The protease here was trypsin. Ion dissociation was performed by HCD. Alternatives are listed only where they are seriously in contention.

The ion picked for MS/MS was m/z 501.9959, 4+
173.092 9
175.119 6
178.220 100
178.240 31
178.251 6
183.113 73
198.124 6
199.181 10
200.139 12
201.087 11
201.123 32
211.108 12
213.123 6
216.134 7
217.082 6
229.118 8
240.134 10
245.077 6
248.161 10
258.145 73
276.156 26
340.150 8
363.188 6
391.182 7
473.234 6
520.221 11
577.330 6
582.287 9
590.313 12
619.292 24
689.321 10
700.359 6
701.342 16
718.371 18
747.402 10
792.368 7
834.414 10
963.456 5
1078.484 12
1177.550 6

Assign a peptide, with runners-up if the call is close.
1. EVEAAKAEVDESKVEDEK - 0.99

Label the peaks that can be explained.
y2-H2O at 258.15 | a2 at 201.12 | y2 at 276.16 | y5 at 619.29 | y9 at 1078.48 | AK internal at 200.14 | b2-H2O at 211.11 | y4 at 520.22 | EA internal at 201.09 | y7 at 834.41 | y12^2 at 689.32 | y6 at 747.40 | EA-CO internal at 173.09 | b3-H2O at 340.15 | b2 at 229.12 | SK internal at 216.13 | y3 at 391.18 | DE internal at 245.08 | y8-H2O^2 at 473.23 | ES internal at 217.08 | SK-H2O internal at 198.12 | y10 at 1177.55 | y8 at 963.46

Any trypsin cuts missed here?
Missed cleavages: 2; C-terminal to K6 and K13.

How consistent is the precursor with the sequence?
We calculate m/z 501.9957, so the error is +0.5 ppm.

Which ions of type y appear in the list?
y2, y3, y4, y5, y6, y7, y8, y9, y10 and y12.